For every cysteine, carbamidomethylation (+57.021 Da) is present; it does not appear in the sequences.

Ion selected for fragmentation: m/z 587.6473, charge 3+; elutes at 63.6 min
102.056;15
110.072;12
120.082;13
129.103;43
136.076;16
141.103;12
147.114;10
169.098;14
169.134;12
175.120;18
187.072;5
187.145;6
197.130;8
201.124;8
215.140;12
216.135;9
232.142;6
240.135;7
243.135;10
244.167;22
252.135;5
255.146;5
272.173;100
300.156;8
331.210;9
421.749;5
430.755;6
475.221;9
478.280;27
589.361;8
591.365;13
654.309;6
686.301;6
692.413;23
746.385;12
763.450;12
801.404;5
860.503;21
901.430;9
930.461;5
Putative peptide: SKPAASTEEPATLFVGR
Chance of being right: 99%
Modifications: none | Mass error: +5.4 ppm | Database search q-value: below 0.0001 | Protein: RRM domain-containing protein (CAALFM_C100160CA, Q5AB84) | Protein positions: 158-174 | Species: Candida albicans | Residues the ladder does not order: S1-K2, P3-E9
Ion assignments:
- 175.120: y1
- 232.142: y2
- 331.210: y3
- 478.280: y4
- 591.365: y5
- 692.413: y6
- 763.450: y7
- 860.503: y8
- 430.755: y8++
- 216.135: b2
- 901.430: b9
- 421.749: y8-H2O++
- 240.135: PAA internal
- 102.056: Imm-E
- 120.082: Imm-F

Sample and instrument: The sample was taken from Candida albicans. Conditions of this sample: material: isolated mitochondria; extract: FASP trypsin digest. Digested with trypsin. Precursors were fragmented using HCD; instrument: LTQ Orbitrap Elite.